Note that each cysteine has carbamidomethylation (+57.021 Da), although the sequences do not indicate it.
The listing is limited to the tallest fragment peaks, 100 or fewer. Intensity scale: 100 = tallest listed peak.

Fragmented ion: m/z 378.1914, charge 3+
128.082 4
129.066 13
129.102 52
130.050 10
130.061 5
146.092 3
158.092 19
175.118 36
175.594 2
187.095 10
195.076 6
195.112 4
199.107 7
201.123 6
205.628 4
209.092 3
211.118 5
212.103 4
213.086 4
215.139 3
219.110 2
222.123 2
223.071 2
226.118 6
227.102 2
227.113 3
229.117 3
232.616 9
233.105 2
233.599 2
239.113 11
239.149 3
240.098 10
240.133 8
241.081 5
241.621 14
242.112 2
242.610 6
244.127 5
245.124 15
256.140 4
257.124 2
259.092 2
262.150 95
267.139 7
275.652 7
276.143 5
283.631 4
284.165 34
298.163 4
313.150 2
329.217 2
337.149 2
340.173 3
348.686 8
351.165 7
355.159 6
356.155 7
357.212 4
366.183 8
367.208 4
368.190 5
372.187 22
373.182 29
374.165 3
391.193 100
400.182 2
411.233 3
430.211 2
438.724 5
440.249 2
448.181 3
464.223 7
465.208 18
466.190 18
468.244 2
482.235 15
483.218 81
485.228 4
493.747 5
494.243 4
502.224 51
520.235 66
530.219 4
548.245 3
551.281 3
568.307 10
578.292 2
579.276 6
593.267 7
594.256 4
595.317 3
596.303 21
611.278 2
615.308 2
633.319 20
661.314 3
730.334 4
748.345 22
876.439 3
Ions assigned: 175.12 y1, 262.15 y2, 391.19 y3, 520.24 y4, 633.32 y5, 748.35 y6, 876.44 y7, 438.72 y7^2, 257.12 b2, 158.09 y1-17, 245.12 y2-17, 373.18 y3-18, 374.17 y3-17, 187.10 y3-18^2, 502.22 y4-18, 615.31 y5-18, 730.33 y6-18, 430.21 y7-17^2, 493.75 y8-18^2, 494.24 y8-17^2, 239.11 b2-18, 240.10 b2-17, 367.21 b3-18, 368.19 b3-17, 482.24 b4-18, 483.22 b4-17, 241.62 b4-18^2, 242.11 b4-17^2, 595.32 b5-18, 596.30 b5-17, 298.16 b5-18^2, 372.19 prec-18^3, 201.12 DL-28 internal, 229.12 DL internal, 241.08 EE-18 internal, 244.13 KD internal, 259.09 EE internal, 357.21 KDL internal
ID: QQKDLEESR - high
Molecular formula: C45H77N15O19 | Mass error: +0.3 ppm | Explained intensity: 65% | Bonds covered: 7 of 8

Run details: Species in the dataset: Homo sapiens and Doryteuthis pealeii. The study examines how extensive ADAR-mediated RNA editing (protein recoding) in the squid Doryteuthis pealeii reshapes the proteome, covering protein abundance, stability, subcellular localization, post-translational modifications and enzyme activity. It uses multi-protease abundance proteomics, phosphoproteomics and solvent-shift assays, with follow-up functional work on edited variants of the E3 ligase MARCHF5. Peptides were generated by digestion with trypsin. Instrument: Orbitrap Exploris 480 (fragmentation by HCD).